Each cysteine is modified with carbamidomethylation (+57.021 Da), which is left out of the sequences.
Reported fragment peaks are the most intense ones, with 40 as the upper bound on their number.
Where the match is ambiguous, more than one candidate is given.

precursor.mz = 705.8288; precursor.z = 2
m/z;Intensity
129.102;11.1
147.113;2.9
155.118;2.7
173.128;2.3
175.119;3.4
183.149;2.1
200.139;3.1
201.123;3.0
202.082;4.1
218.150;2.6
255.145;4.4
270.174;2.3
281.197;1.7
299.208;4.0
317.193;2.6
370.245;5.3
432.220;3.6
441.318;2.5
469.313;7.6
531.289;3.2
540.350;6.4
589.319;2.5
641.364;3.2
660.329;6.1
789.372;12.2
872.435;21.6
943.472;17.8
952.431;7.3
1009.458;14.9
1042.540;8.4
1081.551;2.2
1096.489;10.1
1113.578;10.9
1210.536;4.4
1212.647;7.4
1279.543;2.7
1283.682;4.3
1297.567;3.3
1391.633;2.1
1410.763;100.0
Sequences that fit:
- LSNSGYEEVDAAR, probability 99%
Mods: none
Calculated mass: 1409.6423 Da
Precursor error: +0.5 ppm
Cleavages seen: 11 of 12
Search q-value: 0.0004
Precursor neutral mass: 1409.643 Da
Ion assignments: 173.13 [a2], 175.12 [y1], 201.12 [b2], 317.19 [y3], 432.22 [y4], 531.29 [y5], 660.33 [y6], 789.37 [y7], 952.43 [y8], 1009.46 [y9], 1096.49 [y10], 1210.54 [y11], 1279.54 [y12-H2O], 1297.57 [y12]

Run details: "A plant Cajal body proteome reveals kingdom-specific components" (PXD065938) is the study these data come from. Source species: Nicotiana benthamiana. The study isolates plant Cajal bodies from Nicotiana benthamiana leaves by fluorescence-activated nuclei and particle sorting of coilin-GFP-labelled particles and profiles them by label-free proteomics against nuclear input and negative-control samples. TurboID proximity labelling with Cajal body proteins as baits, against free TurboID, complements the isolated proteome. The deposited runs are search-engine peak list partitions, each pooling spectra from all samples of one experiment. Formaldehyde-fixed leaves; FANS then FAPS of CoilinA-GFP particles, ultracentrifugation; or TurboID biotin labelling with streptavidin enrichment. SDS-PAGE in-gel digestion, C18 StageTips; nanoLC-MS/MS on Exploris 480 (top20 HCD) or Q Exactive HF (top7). Experimental condition: material: leaf nuclear fractions and isolated Cajal bodies; extract: fluorescence-activated sorted nuclei and particles, crosslink reversed; method: label-free, Orbitrap Exploris 480, top20 HCD; pooled peak list. The peptides come from proteins digested with trypsin. Where isotope peaks gave a fragment's charge, it was converted to its singly charged m/z.